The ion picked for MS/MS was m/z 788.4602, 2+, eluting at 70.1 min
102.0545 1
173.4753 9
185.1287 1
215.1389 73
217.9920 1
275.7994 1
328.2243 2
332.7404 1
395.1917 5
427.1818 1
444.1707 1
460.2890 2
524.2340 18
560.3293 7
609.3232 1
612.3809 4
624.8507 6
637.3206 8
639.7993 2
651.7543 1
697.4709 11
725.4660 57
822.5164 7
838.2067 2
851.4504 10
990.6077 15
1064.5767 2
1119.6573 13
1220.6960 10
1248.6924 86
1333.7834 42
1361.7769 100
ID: LALARSLPPAEELPV 0.99
Elemental formula: C72H122N18O21; Matched intensity: 96%; Species: Homo sapiens; Observed mass: 1574.906 Da; Order taken from the database: L1-A2, L3-S6, P14-V15
Ion assignments:
- y2 +PV, 215.1389
- y3 +L, 328.2243
- y8, 851.4504
- b2 +LA, 185.1287
- b6, 612.3809
- b7 +L, 725.4660
- b8 +P, 822.5164
- b9++ +P, 460.2890
- b10 +A, 990.6077
- b11 +E, 1119.6573
- b11++, 560.3293
- b12 +E, 1248.6924
- b12++, 624.8507
- b13 +L, 1361.7769
- a7, 697.4709
- a12, 1220.6960
- a13, 1333.7834
- internal PPAE, 395.1917
- internal PAEE, 427.1818
- internal PPAEE, 524.2340
- internal PPAEEL, 637.3206
- immonium E, 102.0545

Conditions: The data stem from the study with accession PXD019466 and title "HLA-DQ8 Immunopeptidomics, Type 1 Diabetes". Species sampled: Homo sapiens. Peptides presented by HLA-DQ8 were immunopurified from one EBV-transformed B lymphoblastoid cell line to identify linear, spliced and modified peptides. The design is a single sample split into HPLC fractions, with no comparison between conditions. The sample: material: B lymphoblastoid cells (EBV-transformed), HLA-DQ8 immunopurified peptides; extract: anti-HLA-DQ immunoaffinity, acid elution. The spectra come from peptides that were not subjected to protease digestion. MS/MS acquired on Orbitrap Fusion.